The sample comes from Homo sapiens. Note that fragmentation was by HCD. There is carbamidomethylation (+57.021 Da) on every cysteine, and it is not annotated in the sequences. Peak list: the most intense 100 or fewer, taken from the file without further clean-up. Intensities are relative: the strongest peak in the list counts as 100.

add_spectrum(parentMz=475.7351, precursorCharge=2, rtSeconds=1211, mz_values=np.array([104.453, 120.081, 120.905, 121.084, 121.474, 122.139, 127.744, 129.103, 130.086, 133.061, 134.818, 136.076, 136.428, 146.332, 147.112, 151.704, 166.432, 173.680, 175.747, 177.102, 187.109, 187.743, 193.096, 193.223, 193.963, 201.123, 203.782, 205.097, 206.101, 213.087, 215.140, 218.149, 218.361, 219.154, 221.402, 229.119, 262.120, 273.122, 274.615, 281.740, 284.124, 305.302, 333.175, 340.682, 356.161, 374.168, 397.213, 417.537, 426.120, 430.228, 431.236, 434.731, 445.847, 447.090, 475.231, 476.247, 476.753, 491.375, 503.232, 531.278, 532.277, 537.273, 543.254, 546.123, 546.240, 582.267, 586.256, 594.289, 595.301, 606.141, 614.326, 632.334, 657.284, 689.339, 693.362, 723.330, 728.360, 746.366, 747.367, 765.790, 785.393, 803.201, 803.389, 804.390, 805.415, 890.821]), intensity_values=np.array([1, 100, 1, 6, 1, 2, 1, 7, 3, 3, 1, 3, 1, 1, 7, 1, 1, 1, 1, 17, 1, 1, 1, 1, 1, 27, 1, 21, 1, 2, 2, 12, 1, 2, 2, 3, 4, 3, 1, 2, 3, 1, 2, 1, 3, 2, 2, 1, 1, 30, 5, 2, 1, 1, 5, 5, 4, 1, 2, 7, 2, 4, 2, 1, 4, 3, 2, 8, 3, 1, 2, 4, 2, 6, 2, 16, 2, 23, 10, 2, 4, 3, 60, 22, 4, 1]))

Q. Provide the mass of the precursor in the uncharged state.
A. That works out to 949.456 Da: (m/z − 1.00728) × 2.

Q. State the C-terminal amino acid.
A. The residue is lysine (K).

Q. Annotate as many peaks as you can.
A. 147.112 y1; 218.149 y2; 333.175 y3; 430.228 y4; 531.278 y5; 689.339 y7; 746.366 y8; 803.389 y9; 205.097 b2; 262.120 b3; 129.103 y1-H2O; 130.086 y1-NH3; 201.123 y2-NH3; 728.360 y8-H2O; 177.102 a2; 213.087 internal PD; 284.124 internal PDA; 120.081 Imm-F; 121.084 Imm-F isotope; 206.101 b2 isotope; 219.154 y2 isotope; 532.277 y5 isotope; 747.367 y8 isotope; 804.390 y9 isotope

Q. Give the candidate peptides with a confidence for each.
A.
  FGGGTTPDAK	0.90

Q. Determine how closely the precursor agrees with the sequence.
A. Calculated m/z: 475.7325; error: +5.4 ppm.